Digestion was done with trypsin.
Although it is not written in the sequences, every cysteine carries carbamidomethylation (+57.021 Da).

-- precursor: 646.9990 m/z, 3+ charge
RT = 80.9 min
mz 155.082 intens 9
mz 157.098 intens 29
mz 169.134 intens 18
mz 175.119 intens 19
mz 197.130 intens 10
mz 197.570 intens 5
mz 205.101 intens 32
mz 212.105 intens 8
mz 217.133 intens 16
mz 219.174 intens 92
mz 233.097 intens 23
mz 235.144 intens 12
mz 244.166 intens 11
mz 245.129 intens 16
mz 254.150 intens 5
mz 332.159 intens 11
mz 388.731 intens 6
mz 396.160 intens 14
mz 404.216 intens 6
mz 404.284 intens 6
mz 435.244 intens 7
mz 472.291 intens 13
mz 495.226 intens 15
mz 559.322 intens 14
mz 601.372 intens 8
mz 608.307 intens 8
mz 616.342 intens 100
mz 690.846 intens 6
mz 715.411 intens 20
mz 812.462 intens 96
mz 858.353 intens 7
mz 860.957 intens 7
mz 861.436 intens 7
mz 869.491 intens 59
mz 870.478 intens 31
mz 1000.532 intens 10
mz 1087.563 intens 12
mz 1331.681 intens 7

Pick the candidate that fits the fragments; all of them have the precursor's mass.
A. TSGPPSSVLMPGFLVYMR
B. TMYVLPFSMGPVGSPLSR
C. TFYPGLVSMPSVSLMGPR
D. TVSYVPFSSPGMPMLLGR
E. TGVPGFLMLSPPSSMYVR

B
Count of matched b and y ions: 1 for A, 15 for B, 1 for C, 1 for D and 2 for E.

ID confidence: confident
Matched peaks:
ion	m/z
y6	616.342
y8	812.462
y9	869.491
a2	205.101
internal VG	157.098
b2	233.097
y7	715.411
y1	175.119
internal PV-28	169.134
internal PF-28	217.133
internal PF	245.129
b4	495.226
y5	559.322
b3	396.160
y4	472.291
y11	1087.563
internal PFS	332.159
internal PV	197.130
y10	1000.532
internal GP	155.082
b5	608.307
y13	1331.681
y9^2	435.244
internal GPV	254.150